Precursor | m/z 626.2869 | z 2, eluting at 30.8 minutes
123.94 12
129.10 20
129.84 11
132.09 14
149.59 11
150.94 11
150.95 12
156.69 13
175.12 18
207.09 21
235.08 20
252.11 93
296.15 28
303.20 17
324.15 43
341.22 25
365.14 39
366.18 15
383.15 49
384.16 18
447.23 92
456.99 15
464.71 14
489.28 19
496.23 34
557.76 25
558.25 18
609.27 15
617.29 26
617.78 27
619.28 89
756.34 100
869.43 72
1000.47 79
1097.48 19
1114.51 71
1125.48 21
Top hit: HNMLHGDGTNR (0.99)
Mods: none; Formula: C49H78N20O17S; Calculated mass: 1250.5575 Da; Matched intensity: 68%; Observed mass: 1250.559 Da; Order taken from the database: G6-D7, G8-N10
Peak labels:
175.12 → y_1
447.23 → y_4
619.28 → y_6
756.34 → y_7
869.43 → y_8
1000.47 → y_9
1114.51 → y_10
557.76 → y_10^2
252.11 → b_2
383.15 → b_3
496.23 → b_4
1097.48 → y_10-NH3
235.08 → b_2-NH3
365.14 → b_3-H2O
617.78 → p-NH3^2

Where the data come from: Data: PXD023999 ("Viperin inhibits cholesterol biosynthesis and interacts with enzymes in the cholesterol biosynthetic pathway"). Species of origin: Homo sapiens. Conditions of this sample: strain: HEK293T; material: cells; genotype: 3x-FLAG-viperin overexpression; treatment: anti-FLAG pull-down; extract: anti-FLAG immunoprecipitation. Peptides were generated by digestion with trypsin. Measured on Orbitrap Fusion (HCD).